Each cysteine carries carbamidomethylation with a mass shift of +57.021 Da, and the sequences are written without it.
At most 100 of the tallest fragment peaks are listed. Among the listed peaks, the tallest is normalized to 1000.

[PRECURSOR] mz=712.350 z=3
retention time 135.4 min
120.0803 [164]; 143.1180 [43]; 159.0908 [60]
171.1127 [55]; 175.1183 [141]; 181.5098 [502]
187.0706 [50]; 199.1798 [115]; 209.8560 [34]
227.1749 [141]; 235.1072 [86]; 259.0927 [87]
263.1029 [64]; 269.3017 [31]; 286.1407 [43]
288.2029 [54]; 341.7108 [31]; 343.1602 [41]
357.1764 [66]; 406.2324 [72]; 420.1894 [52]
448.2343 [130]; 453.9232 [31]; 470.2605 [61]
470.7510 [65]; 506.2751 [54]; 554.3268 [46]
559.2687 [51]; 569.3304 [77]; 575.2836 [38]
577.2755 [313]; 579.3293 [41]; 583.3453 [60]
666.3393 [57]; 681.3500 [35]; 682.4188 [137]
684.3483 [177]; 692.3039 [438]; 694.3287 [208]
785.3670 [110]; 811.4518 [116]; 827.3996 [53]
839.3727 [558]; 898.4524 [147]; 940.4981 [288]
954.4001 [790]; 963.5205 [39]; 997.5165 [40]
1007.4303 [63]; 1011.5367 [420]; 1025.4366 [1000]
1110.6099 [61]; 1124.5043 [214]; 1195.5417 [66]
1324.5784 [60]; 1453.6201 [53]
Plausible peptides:
  ILLDQVEEAVADFDECIR	high
Modified residues: only the fixed ones; Monoisotopic mass: 2134.0252 Da; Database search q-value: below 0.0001; Organism: Homo sapiens; Measured neutral mass: 2134.028 Da; Order taken from the database: L3-Q5
Annotation: 175.1183 is y(1); 288.2029 is y(2); 448.2343 is y(3); 577.2755 is y(4); 692.3039 is y(5); 839.3727 is y(6); 420.1894 is y(6)^2+; 954.4001 is y(7); 1025.4366 is y(8); 1124.5043 is y(9); 1195.5417 is y(10); 1324.5784 is y(11); 1453.6201 is y(12); 227.1749 is b(2); 583.3453 is b(5); 682.4188 is b(6); 811.4518 is b(7); 940.4981 is b(8); 1011.5367 is b(9); 1110.6099 is b(10); 559.2687 is y(4)-18; 1007.4303 is y(8)-18; 199.1798 is a(2); 143.1180 is internal-AV-28; 171.1127 is internal-AV; 187.0706 is internal-AD; 235.1072 is internal-DF-28; 259.0927 is internal-EE; 263.1029 is internal-DF; 286.1407 is internal-VAD; 343.1602 is internal-DQV; 357.1764 is internal-LDQ; 470.2605 is internal-LLDQ; 120.0803 is F immonium

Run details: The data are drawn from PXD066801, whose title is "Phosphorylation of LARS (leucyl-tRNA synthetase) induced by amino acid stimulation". Sample organism: Homo sapiens. The study asks which post-translational modifications leucyl-tRNA synthetase (LARS) acquires when cells are stimulated with amino acids, linked to its lysosomal, mTORC1-activating role. FLAG-tagged LARS expressed in HEK293T cells was affinity-purified after 24 h amino acid starvation or after 1 h amino acid restimulation, and the LARS gel band was analysed for phosphorylation. Conditions of this sample: strain: HEK293T; material: cells; genotype: overexpression of FLAG-tagged LARS; extract: anti-FLAG affinity purification, in-gel digest of LARS band. Protease for the digest: trypsin. MS used: Orbitrap Eclipse.